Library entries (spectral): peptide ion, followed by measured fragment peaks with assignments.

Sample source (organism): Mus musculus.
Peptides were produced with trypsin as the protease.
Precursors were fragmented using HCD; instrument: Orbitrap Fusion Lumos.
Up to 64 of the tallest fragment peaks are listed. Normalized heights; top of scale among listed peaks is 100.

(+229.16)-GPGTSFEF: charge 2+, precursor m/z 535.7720
  120.081, 100.0 (F immonium)
  120.084, 1.1
  136.076, 3.2
  153.066, 2.3
  166.086, 33.2 (y1+)
  175.119, 1.1
  178.203, 12.1
  178.628, 1.7
  197.128, 1.4
  207.113, 6.3 (int(SF-CO))
  230.170, 12.4 (tag ion)
  231.113, 13.3
  235.108, 1.7 (int(SF))
  249.123, 4.8
  259.108, 1.1
  259.197, 1.9 (a1+)
  261.124, 1.0
  262.655, 2.0
  277.118, 25.7 (y2-H2O+)
  284.158, 1.7
  287.192, 14.8 (b1+)
  292.174, 1.1
  297.166, 8.4
  306.171, 3.2
  349.091, 1.7
  356.703, 1.4
  363.108, 1.1
  376.276, 6.4
  413.271, 1.5 (a3+)
  426.725, 1.2
  433.297, 1.4
  441.266, 13.8 (b3+)
  470.292, 1.3
  477.323, 1.6
  489.360, 2.5
  498.287, 4.9
  514.319, 13.0 (a4+)
  524.303, 11.2 (b4-H2O+)
  541.323, 1.3
  542.314, 28.3 (b4+)
  557.325, 2.1
  567.309, 3.8
  583.340, 2.4
  585.319, 5.6
  585.356, 1.6
  593.325, 2.7
  599.334, 1.3
  601.351, 28.8 (a5+)
  611.335, 45.7 (b5-H2O+)
  629.346, 72.2 (b5+)
  730.408, 4.6
  746.404, 1.3
  748.419, 39.5 (a6+)
  758.403, 6.1 (b6-H2O+)
  776.414, 21.5 (b6+)
  877.461, 12.8 (a7+)
  905.456, 9.5 (b7+)
Chance of being right: 0.99

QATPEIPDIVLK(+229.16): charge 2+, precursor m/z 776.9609
  154.097, 3.0
  155.081, 4.2 (int(AT-H2O))
  171.113, 1.2 (int(TP-CO))
  172.108, 3.9 (a2+)
  173.092, 3.2 (int(AT))
  178.203, 12.4
  181.097, 1.5 (int(TP-H2O))
  182.092, 5.9 (b2-H2O+)
  183.076, 6.2 (b2-NH3+)
  185.092, 1.3 (int(PD-CO))
  199.108, 14.8 (int(TP))
  200.103, 10.1 (b2+)
  213.087, 10.0 (int(PD))
  227.102, 46.3 (int(PE))
  230.170, 12.3 (tag ion)
  239.114, 2.5
  266.113, 1.6
  283.140, 8.6 (b3-H2O+)
  284.124, 9.1 (b3-NH3+)
  301.151, 10.7 (b3+)
  310.139, 3.6 (int(TPE-H2O))
  312.192, 4.3
  326.171, 14.1 (int(IPD))
  328.150, 9.6 (int(TPE))
  335.171, 1.6
  340.187, 11.1 (int(PEI))
  353.183, 1.0
  363.166, 2.8
  376.276, 26.9 (y1+)
  381.177, 1.8 (b4-NH3+)
  397.244, 2.7
  411.260, 1.0
  413.239, 2.1
  425.239, 5.6 (int(PDIV))
  439.255, 1.1 (int(IPDI))
  441.234, 1.6 (int(TPEI))
  468.245, 1.7
  489.360, 29.3 (y2+)
  492.209, 2.7
  509.235, 6.1 (b5-H2O+)
  510.219, 1.9 (b5-NH3+)
  510.329, 1.3
  527.246, 1.7 (b5+)
  538.324, 2.2 (int(PDIVL))
  552.266, 1.8 (int(PEIPD))
  570.963, 1.9
  588.428, 21.8 (y3+)
  594.325, 1.4
  609.300, 1.0
  622.319, 2.0 (b6-H2O+)
  637.354, 1.6
  701.512, 22.8 (y4+)
  816.538, 7.6 (y5+)
  895.581, 2.6 (y6-H2O+)
  913.591, 100.0 (y6+)
  916.697, 1.4
  916.950, 5.3
  917.200, 4.0
  1026.675, 6.3 (y7+)
  1137.711, 1.2 (y8-H2O+)
  1155.717, 3.1 (y8+)
  1252.770, 14.7 (y9+)
  1353.818, 1.4 (y10+)
Chance of being right: 0.99